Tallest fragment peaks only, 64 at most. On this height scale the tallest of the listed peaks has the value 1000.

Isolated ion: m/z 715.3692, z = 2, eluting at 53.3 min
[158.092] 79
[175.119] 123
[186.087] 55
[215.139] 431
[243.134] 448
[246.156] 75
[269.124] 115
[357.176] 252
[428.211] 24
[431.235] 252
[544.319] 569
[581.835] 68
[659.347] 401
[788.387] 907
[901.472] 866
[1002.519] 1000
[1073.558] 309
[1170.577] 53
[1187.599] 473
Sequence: LENATLEDLGQAR
Reliability: confident
Lower-ranked matches: nothing close
Modified residues: none
Monoisotopic mass: 1428.7209 Da
Precursor mass error: +2.1 ppm
Explained intensity: 97%
Cleavages seen: 10 of 12
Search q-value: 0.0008
Assignments: 1002.519 y9, 788.387 y7, 901.472 y8, 544.319 y5, 1187.599 y11, 243.134 b2, 215.139 a2, 659.347 y6, 1073.558 y10, 431.235 y4, 357.176 b3, 175.119 y1, 158.092 y1-NH3, 246.156 y2, 186.087 int. NA, 1170.577 y11-NH3, 428.211 b4

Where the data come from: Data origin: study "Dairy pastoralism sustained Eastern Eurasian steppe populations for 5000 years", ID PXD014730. Sample conditions: organism: Homo sapiens (ancient); material: dental calculus; extract: demineralized, SP3 protein extraction. Protease: trypsin. For these measurements the instrument was Q Exactive.